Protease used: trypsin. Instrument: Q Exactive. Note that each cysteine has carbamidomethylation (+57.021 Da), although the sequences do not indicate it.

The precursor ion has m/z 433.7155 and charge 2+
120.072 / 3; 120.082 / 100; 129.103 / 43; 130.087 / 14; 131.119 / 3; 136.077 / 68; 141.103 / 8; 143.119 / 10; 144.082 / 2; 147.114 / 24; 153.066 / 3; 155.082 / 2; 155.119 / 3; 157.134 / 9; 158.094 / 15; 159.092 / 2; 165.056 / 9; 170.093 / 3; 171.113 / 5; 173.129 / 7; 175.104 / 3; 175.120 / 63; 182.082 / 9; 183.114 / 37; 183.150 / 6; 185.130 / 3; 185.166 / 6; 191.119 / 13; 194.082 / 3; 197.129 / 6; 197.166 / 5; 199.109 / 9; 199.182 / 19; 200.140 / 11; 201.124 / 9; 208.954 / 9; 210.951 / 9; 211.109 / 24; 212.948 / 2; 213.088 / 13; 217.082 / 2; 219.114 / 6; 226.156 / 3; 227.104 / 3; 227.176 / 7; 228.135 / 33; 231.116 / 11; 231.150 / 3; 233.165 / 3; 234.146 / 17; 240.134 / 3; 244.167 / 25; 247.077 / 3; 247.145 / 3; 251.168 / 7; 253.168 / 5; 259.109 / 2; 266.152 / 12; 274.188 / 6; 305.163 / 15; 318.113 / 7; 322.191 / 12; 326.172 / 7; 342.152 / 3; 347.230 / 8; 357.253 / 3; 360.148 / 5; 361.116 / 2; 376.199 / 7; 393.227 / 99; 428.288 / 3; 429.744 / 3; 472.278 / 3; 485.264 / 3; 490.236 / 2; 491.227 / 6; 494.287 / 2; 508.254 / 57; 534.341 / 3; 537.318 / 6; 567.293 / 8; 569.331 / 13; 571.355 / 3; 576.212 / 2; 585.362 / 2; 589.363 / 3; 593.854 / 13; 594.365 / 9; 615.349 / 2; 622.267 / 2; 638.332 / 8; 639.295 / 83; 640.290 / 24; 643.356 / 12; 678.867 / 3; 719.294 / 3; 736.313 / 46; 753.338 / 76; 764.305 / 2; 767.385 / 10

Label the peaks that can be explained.
175.120 is y1 +R | 322.191 is y2 +F | 393.227 is y3 +A | 508.254 is y4 +D | 639.295 is y5 +M | 753.338 is y6 +N | 228.135 is b2 +LN | 158.094 is y1-17 | 305.163 is y2-17 | 376.199 is y3-17 | 491.227 is y4-17 | 622.267 is y5-17 | 736.313 is y6-17 | 211.109 is b2-17 | 342.152 is b3-17 | 200.140 is a2 | 191.119 is AF-28 internal | 219.114 is AF internal | 247.077 is MD internal | 318.113 is MDA internal | 120.082 is imm. F

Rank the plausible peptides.
LNMDAFR
Posterior probability: 0.99
Other possibilities: none